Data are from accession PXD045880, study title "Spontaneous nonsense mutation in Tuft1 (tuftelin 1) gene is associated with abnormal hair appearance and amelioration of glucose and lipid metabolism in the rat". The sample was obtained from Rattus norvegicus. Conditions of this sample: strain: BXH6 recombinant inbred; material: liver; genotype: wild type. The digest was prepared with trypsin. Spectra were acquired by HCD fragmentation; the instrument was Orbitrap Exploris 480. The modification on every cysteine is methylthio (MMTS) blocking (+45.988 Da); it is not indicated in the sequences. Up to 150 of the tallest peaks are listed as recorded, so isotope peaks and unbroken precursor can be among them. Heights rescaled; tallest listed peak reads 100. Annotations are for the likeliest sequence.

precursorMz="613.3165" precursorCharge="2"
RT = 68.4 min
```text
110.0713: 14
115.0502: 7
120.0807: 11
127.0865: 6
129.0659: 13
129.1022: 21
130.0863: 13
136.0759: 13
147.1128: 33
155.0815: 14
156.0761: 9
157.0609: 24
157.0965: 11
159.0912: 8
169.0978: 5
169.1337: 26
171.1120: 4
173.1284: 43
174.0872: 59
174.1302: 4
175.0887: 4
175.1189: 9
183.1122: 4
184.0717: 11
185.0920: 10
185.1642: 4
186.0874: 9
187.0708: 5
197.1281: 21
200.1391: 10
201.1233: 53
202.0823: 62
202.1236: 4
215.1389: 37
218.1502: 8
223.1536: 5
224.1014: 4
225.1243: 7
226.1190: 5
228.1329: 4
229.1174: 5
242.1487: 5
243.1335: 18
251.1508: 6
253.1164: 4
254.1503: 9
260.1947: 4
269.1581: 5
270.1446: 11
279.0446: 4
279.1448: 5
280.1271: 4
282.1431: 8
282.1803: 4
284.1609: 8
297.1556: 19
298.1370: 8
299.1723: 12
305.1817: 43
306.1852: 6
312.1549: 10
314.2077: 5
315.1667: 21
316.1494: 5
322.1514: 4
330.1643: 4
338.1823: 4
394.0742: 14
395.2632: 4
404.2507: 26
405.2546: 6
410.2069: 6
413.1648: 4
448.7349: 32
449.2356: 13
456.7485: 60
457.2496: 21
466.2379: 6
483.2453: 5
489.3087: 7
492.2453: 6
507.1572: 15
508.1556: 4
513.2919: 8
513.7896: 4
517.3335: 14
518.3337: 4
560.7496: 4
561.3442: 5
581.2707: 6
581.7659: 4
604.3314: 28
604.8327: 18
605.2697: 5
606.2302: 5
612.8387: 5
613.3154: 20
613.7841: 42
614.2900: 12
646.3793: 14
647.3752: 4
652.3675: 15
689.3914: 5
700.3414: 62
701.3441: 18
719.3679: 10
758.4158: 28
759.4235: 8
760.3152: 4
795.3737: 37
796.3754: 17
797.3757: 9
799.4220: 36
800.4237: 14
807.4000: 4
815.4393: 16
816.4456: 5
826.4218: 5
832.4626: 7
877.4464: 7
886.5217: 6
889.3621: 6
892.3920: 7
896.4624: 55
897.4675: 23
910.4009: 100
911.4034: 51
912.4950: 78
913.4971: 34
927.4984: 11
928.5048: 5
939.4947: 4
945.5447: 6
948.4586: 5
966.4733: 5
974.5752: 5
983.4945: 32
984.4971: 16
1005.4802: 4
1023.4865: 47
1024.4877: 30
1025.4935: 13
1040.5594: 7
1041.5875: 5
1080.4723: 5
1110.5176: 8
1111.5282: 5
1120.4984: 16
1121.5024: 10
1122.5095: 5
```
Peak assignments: imm(F) at 120.0807, imm(Y) at 136.0759, y1 at 175.1189, a2 at 215.1389, b2-H2O at 225.1243, b2 at 243.1335, int. SPV at 284.1609, b3-H2O at 312.1549, b3 at 330.1643, y2 at 338.1823, y7++ at 448.7349, y7++ M+1 at 449.2356, y3 at 466.2379, y8-H2O++ at 483.2453, prec++ at 613.3154, y5 at 700.3414, y5 M+1 at 701.3441, y7 at 896.4624, y7 M+1 at 897.4675, y8-NH3 at 966.4733, y8 at 983.4945, y8 M+1 at 984.4971
Possible sequences:
1. ELSPVSFQYR	high
Mods: none
Chemical formula: C56H84N14O17
Precursor error: +3.7 ppm
Explained intensity: 19%
Backbone bonds with an ion: 6 of 9
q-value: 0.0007
From protein: RWD domain-containing protein 4 (Rwdd4, Q569B7)
Position in protein: 26-35
Taxon: Rattus norvegicus
Order taken from the database: E1-L2, P4-V5, S6-F7
Probably co-isolated: NSLDCEIVSAK [z=2] - y1 at 147.1128, b2 at 202.0823, y2 at 218.1502, y3 at 305.1817, b3 at 315.1667, y4 at 404.2507, y5 at 517.3335, y6 at 646.3793, y7 at 795.3737, y8 at 910.4009, y9 at 1023.4865, y10 at 1110.5176